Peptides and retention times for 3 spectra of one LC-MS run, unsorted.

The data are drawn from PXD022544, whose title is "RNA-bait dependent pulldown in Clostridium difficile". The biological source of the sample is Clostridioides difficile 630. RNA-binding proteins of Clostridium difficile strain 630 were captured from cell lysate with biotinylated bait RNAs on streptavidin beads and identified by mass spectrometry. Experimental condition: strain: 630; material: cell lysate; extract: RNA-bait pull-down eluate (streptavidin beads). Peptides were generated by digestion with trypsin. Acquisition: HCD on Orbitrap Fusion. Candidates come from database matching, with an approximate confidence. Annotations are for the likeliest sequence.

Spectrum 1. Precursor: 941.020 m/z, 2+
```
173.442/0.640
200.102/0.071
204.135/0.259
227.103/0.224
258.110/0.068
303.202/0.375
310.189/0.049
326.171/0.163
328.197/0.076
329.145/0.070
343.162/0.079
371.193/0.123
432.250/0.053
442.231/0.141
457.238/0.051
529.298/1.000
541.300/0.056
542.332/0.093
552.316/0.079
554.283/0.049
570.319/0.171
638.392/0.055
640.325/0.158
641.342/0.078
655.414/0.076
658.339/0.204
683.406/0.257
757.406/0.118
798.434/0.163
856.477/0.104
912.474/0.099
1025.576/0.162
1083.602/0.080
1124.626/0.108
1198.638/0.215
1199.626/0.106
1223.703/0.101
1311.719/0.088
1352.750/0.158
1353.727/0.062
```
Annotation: y2 = 204.135, y3 = 303.202, y4 = 432.250, y5 = 529.298, y6 = 658.339, y7 = 757.406, y8 = 856.477, y10 = 1083.602, y11 = 1198.638, y12 = 1311.719, b3 = 328.197, b4 = 457.238, b5 = 570.319, b6 = 683.406, b7 = 798.434, b8 = 912.474, b9 = 1025.576, b10 = 1124.626, b11 = 1223.703, b12 = 1352.750, y6-18 = 640.325, b3-18 = 310.189, b5-18 = 552.316, a5 = 542.332, a6 = 655.414, int AQ = 200.102, int EP = 227.103, int QE = 258.110, int VEP = 326.171, int AQE = 329.145, int IN(deam)N = 343.162, int QEL = 371.193, int AQEL = 442.231
Proposed peptide: KAQELIN(deam)NIVVEPEVGK (confident, 99%)
Elution time: 27.7 minutes

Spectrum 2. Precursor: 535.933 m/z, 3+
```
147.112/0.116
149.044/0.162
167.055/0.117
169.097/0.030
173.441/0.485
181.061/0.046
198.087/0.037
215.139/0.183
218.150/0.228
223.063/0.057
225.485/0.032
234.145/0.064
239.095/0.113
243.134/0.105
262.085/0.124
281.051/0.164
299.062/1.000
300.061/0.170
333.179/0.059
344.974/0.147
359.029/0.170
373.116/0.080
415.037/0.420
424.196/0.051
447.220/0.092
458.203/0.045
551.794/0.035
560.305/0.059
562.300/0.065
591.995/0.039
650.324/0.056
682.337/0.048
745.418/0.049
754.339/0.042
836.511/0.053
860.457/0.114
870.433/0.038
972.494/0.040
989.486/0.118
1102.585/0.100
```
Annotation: y1 = 147.112, y2 = 218.150, y3 = 333.179, y4 = 447.220, y5 = 560.305, y7 = 745.418, y8 = 860.457, y9 = 989.486, y10 = 1102.585, y10^2 = 551.794, y12^2 = 682.337, b2 = 243.134, a2 = 215.139
Proposed peptide: IENM(ox)IEN(deam)GKINDAK (confident, 99%)
Elution time: 20.2 minutes

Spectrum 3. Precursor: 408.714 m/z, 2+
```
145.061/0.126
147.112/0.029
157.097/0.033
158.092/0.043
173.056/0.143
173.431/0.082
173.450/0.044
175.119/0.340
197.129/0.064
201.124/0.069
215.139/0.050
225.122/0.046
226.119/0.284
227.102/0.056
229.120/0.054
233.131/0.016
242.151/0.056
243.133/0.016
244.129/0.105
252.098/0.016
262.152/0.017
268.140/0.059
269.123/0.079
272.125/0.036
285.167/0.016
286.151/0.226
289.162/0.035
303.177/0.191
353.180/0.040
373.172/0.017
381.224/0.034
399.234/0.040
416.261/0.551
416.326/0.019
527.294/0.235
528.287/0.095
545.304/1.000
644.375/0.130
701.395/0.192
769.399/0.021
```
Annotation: y1 = 175.119, y2 = 303.177, y3 = 416.261, y4 = 545.304, y5 = 644.375, y6 = 701.395, b2 = 173.056, b3 = 272.125, y1-17 = 158.092, y2-18 = 285.167, y2-17 = 286.151, y3-17 = 399.234, y4-18 = 527.294, a2 = 145.061, a3 = 244.129, int GV = 157.097, int VE-28 = 201.124, int EL-28 = 215.139, int EL-18 = 225.122, int VE = 229.120, int LQ = 242.151, int EL = 243.133
Proposed peptide: N(deam)GVELQR (confident, 99%)
Elution time: 21.3 minutes